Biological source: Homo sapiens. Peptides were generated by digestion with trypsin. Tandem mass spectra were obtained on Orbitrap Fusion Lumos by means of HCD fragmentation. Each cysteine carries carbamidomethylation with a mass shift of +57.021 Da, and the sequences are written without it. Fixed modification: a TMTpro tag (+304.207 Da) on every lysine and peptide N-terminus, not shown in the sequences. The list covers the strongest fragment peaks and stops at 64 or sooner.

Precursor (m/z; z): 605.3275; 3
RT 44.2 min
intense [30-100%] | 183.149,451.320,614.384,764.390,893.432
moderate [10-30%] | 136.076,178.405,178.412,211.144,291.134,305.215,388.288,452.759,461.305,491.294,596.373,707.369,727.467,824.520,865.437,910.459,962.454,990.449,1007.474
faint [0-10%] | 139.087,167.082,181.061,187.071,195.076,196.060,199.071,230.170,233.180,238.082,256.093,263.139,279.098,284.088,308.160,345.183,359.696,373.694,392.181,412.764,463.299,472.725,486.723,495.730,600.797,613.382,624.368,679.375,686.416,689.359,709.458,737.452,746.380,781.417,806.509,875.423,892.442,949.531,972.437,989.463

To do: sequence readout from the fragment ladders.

The precursor at m/z 605.3275, charge 3+, has a neutral mass of 1812.961 Da.

y ladder from the C-terminus, baseline water + proton = 19.018:
y1 451.320: +432.302 = K(+304.21)
y2 614.384: +163.064 = Y
y3 727.467: +113.083 = L/I
y4 824.520: +97.053 = P
From the last y ion to the intact peptide (MH+): 989.45 = a gap (residues unknown)

Beginning at a proton (1.007), read the b ions from the N-terminus:
b1 491.294: +490.287 = W with the terminal +304.21
b3 707.369: +216.075 = a mass that would fit D + T, or E + S
b4 764.390: +57.021 = G
b5 893.432: +129.042 = E
b6 990.449: +97.017 = N(-17.03)

These singly charged ions give only part of the sequence: W[216.075]GEN[-17.0265]PLYK. L stands for leucine or isoleucine, which have the same mass.

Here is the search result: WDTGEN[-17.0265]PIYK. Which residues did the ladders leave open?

216.075: DT, 216.075 by calculation
Peptide mass: 1812.954 Da (calculated).

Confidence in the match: 0.90
Fragment annotation:
imm Y	136.08
int. N[-17.0265]P-CO	167.08
int. PI-CO	183.15
int. GE	187.07
int. N[-17.0265]P	195.08
int. PI	211.14
int. GEN[-17.0265]	284.09
tag ion	305.22
int. N[-17.0265]PI	308.16
y4 2+	412.76
y1	451.32
y5-NH3 2+	452.76
a1	463.30
b1	491.29
y2-H2O	596.37
y2	614.38
a3	679.38
b3-H2O	689.36
b3	707.37
y3-H2O	709.46
y3	727.47
b4-H2O	746.38
b4	764.39
y4-H2O	806.51
y4	824.52
a5	865.44
b5-H2O	875.42
b5	893.43
a6	962.45
b6-H2O	972.44
b6	990.45